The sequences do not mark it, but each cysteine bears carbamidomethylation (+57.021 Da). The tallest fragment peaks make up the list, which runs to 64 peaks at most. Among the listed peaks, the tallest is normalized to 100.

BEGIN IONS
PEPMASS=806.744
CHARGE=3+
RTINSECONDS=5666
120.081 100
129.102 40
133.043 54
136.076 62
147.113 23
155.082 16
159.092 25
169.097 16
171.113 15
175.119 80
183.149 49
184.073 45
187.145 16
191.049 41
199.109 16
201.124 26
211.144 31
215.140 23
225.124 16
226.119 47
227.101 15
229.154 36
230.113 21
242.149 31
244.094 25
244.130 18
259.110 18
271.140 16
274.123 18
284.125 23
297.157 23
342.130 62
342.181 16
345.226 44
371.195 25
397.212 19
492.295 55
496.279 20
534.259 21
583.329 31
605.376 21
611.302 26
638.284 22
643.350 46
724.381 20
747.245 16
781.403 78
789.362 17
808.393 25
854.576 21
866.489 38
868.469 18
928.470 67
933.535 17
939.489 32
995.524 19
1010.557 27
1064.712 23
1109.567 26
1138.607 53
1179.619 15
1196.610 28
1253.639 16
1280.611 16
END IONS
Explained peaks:
y1 +R 175.119
y5 611.302
y6 +L 724.381
y7 +G 781.403
y8 +F 928.470
y10 +PL 1138.607
y11 +D 1253.639
b6 643.350
b8 +PQ 868.469
b9 +A 939.489
b12 +PED 1280.611
MAA internal 274.123
PQA internal 297.157
PED internal 342.130
PAEVV internal 496.279
imm. F 120.081
imm. Y 136.076
Best match: FPAEVVPQAPEDPLFGLMAAYR (prob. 90%)
Modifications: none
Molecular formula: C113H168N26O31S
Calculated mass: 2417.2090 Da
Intensity explained: 38%
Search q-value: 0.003
Precursor neutral mass: 2417.210 Da
Cleavage: one end was not made by the enzyme

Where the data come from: The sample was prepared from Sporothrix sp. EVs lyophilized, bead-lysed in 8 M urea, reduced (DTT), alkylated (iodoacetamide), trypsin-digested, stage-tip desalted; nanoLC C18 90-min gradient on Orbitrap Exploris 480, DDA with HCD. Enzymatic digestion was performed using trypsin. Spectra from Orbitrap Exploris 480, fragmentation method HCD.